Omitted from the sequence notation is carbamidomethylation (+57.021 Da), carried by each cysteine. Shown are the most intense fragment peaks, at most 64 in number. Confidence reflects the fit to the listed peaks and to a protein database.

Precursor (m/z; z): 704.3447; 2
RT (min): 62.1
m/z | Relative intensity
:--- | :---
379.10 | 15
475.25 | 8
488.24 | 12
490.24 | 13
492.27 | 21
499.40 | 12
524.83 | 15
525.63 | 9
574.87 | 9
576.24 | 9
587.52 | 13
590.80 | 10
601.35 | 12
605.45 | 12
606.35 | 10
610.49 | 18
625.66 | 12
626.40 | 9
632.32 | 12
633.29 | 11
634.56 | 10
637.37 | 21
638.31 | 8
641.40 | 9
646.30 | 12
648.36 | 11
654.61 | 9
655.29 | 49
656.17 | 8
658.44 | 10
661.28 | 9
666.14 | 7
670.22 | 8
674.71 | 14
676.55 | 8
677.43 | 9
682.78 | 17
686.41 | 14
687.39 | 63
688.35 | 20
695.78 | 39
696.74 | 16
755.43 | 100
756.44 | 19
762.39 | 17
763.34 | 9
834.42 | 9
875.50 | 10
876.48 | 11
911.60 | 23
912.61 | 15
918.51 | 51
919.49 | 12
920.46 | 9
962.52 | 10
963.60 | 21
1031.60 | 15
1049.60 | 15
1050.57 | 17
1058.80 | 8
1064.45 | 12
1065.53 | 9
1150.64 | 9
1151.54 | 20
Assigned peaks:
m/z 762.39: y6
m/z 875.50: y7
m/z 962.52: y8
m/z 1049.60: y9
m/z 1150.64: y10
m/z 646.30: b7
m/z 695.78: parent-H2O++
m/z 763.34: y6 isotope
Possible peptides:
* SAVTSSIEEEVEK - 90%
Mods: none
Theoretical neutral mass: 1406.6777 Da
Precursor mass error: -2.0 ppm
Bond coverage: 5 of 12
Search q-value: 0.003
From protein: Phosphomethylpyrimidine synthase (thiC, Q1D4L3)
Organism: Myxococcus xanthus
Cleavage: one end was not made by the enzyme
Residues the ladder does not order: S1-V3, E8-K13

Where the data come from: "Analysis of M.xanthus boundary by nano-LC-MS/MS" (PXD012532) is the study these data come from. Sampled organism(s): Myxococcus xanthus DK 1622. Conditions of this sample: strain: DK1622; material: colony cells from interaction zone; medium: CTT agar (1.5%); pairing: wild type with wild type (non-boundary); genotype: wild type. The proteins had been digested by trypsin. The measurements used LTQ Orbitrap Velos as the mass spectrometer and CID for fragmentation. Fragment masses are of low resolution, good to about 0.5 m/z.